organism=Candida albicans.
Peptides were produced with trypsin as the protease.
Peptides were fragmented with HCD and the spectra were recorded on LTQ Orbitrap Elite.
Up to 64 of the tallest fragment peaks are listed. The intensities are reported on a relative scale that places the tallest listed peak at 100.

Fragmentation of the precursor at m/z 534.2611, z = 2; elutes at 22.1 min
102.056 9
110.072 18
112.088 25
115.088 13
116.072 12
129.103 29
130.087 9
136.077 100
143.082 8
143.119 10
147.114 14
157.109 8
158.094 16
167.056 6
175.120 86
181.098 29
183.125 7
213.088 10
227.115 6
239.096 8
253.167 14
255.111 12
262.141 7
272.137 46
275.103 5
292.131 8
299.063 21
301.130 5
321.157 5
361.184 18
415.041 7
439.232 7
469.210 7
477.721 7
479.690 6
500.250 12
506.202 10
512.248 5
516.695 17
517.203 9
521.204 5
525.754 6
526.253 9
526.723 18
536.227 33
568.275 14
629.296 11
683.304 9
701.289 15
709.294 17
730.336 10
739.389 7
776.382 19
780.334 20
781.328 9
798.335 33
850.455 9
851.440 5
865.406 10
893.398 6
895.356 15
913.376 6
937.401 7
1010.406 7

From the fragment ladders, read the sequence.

The precursor has m/z 534.2611 and charge 2+, which gives a neutral mass of 1066.508 Da.

y ions read from the C-terminal end; the starting point is water plus a proton (19.018):
y1 175.120: +156.102 = R
y3 439.232: +264.112 = a gap (could be T + Y, in either order)
y4 568.275: +129.043 = E
y5 683.304: +115.029 = D
y6 798.335: +115.031 = D
From the final y ion to the full peptide (MH+): 269.18 = a gap (could be L/I + R, in either order)

With a proton (1.007) as the starting point, the b ladder from the N-terminus reads:
b ion 500.250: +499.243 = a gap, not read here
b ion 629.296: +129.046 = E
b ion 730.336: +101.040 = T
b ion 893.398: +163.062 = Y
Going from the last b ion to the whole peptide (MH+ minus water): 156.11 = R

So far the sequence reads (269.18 Da)DDETYR, with masses in place of the unread parts.

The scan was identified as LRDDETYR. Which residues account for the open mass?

269.18 Da is LR, whose residues add up to 269.185.
The peptide's calculated mass is 1066.504 Da.

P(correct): 0.99
Interpreted peaks:
| m/z | ion |
|---|---|
| 102.056 | Imm-E |
| 112.088 | Imm-R-NH3 |
| 136.077 | Imm-Y |
| 157.109 | y1-H2O |
| 158.094 | y1-NH3 |
| 175.120 | y1 |
| 253.167 | b2-NH3 |
| 321.157 | y2-NH3 |
| 439.232 | y3 |
| 469.210 | y7-NH3++ |
| 477.721 | y7++ |
| 500.250 | b4 |
| 525.754 | parent-NH3++ |
| 568.275 | y4 |
| 629.296 | b5 |
| 683.304 | y5 |
| 730.336 | b6 |
| 798.335 | y6 |
| 865.406 | a7 |
| 893.398 | b7 |
| 937.401 | y7-NH3 |